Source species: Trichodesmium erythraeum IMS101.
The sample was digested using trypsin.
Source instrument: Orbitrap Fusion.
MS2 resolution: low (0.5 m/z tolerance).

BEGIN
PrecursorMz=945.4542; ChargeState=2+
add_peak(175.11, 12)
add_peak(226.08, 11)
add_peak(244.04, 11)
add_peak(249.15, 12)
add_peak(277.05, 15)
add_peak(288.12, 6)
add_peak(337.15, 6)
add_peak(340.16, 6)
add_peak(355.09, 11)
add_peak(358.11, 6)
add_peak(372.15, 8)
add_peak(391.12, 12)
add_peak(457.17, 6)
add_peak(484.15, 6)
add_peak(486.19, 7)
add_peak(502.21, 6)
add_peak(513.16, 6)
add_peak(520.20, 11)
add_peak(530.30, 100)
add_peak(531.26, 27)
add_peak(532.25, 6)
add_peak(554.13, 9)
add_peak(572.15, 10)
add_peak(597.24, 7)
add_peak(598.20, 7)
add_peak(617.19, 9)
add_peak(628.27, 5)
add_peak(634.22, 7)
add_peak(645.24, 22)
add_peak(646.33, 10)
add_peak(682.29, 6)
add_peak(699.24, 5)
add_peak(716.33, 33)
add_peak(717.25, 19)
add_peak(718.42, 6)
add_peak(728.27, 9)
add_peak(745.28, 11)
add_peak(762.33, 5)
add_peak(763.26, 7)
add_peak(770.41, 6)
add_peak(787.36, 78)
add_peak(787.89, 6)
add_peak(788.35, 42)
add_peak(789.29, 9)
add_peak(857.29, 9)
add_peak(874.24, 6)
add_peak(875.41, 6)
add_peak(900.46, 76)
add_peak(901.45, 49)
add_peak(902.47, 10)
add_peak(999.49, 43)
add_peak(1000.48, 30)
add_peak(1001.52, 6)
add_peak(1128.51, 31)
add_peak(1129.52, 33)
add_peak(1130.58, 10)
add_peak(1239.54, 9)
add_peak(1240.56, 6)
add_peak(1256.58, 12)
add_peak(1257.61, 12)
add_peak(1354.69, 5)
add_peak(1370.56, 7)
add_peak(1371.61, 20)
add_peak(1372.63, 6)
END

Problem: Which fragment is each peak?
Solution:
530.30	y5
787.36	y8
900.46	y9
901.45	y9 M+1
999.49	y10
716.33	y7
1128.51	y11
1000.48	y10 M+1
531.26	y5 M+1
645.24	y6
717.25	y7 M+1
277.05	b2
175.11	y1
249.15	a2
391.12	b3
1256.58	y12
520.20	b4
745.28	b6-17
646.33	y6 M+1
1239.54	y12-17
617.19	b5-17
1370.56	y13
634.22	b5
770.41	y8-17
874.24	b7-17
502.21	b4-18
513.16	y5-17
1240.56	y12-17 M+1
288.12	y2
699.24	y7-17
628.27	y6-17
762.33	b6

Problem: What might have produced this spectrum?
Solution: FENENQEVIAADGANLR
Confidence: almost certain, 99%